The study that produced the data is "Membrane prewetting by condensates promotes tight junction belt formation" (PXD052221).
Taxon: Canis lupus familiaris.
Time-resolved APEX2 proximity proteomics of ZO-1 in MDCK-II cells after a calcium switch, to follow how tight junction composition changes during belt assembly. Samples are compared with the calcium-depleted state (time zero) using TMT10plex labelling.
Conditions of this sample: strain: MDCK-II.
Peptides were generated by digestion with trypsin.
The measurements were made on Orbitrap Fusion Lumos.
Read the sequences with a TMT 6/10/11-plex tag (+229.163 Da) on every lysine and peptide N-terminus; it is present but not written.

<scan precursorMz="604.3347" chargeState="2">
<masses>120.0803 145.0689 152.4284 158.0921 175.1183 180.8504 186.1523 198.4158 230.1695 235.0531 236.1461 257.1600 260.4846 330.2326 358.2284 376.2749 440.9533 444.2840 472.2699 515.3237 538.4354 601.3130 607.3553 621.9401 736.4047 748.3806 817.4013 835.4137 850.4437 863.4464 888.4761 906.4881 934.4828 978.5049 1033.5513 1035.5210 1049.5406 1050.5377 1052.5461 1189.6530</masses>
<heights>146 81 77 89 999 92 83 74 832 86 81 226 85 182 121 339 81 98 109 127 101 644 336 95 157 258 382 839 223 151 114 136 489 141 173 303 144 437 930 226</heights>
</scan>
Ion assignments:
mz,ion
175.1183,y1
607.3553,y5
736.4047,y6
850.4437,y7
358.2284,b1
472.2699,b2
601.3130,b3
748.3806,b4
835.4137,b5
934.4828,b6
1033.5513,b7
158.0921,y1-NH3
257.1600,y2-NH3
817.4013,b5-H2O
330.2326,a1
906.4881,a6
120.0803,immonium F
230.1695,tag ion
Candidates:
#1 QNEFSVVR	very strong
Calculated mass: 1206.6560 Da
Precursor neutral mass: 1206.655 Da
Residues the ladder does not order: none